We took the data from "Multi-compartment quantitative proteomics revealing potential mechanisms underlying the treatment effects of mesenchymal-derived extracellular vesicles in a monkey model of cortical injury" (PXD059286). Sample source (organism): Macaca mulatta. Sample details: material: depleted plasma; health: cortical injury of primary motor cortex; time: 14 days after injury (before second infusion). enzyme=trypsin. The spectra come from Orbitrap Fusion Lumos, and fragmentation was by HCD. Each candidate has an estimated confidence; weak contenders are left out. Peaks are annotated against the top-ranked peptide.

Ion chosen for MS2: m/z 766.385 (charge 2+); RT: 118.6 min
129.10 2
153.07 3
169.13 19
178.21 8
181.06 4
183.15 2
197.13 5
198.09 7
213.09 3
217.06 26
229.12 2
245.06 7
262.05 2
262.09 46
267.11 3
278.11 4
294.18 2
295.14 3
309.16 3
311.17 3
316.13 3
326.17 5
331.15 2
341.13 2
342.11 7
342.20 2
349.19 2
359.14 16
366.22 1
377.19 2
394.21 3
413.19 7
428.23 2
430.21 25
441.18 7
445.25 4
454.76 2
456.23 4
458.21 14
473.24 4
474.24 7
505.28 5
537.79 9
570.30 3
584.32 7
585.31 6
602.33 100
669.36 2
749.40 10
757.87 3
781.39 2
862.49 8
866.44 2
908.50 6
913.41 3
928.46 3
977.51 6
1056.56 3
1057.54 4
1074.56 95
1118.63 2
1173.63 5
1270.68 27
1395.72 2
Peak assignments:
294.18: y2 +FK
505.28: y4 +PN
602.33: y5 +P
749.40: y6 +F
862.49: y7 +L
977.51: y8 +D
1074.56: y9 +P
537.79: y9^2
1173.63: y10 +V
1270.68: y11 +P
262.09: b2 +M[Oxidation]N
359.14: b3 +P
458.21: b4 +V
129.10: y1-18
585.31: y5-17
1056.56: y9-18
1057.54: y9-17
198.09: b2-64
245.06: b2-17
295.14: b3-64
341.13: b3-18
342.11: b3-17
394.21: b4-64
441.18: b4-17
866.44: b8-64
913.41: b8-17
331.15: a3
430.21: a4
757.87: precursor-17^2
169.13: int(PV-28)
197.13: int(PV)
213.09: int(PD)
229.12: int(DL)
309.16: int(PPN)
311.17: int(NPV)
326.17: int(PDL)
456.23: int(FPPN)
473.24: int(PDLF)
570.30: int(PDLFP)
669.36: int(PVPDLF)
What it could be:
1) M[Oxidation]NPVPDLFPPNFK [high, 99%]
Modified residues: oxidation on M1 | Chemical formula: C72H106N16O19S | Theoretical neutral mass: 1530.7541 Da | Share of listed intensity explained: 82% | Backbone bonds with an ion: 9 of 12 | Neutral mass: 1530.755 Da | Order not fixed by the main ion series: M1-N2, P10-N11, F12-K13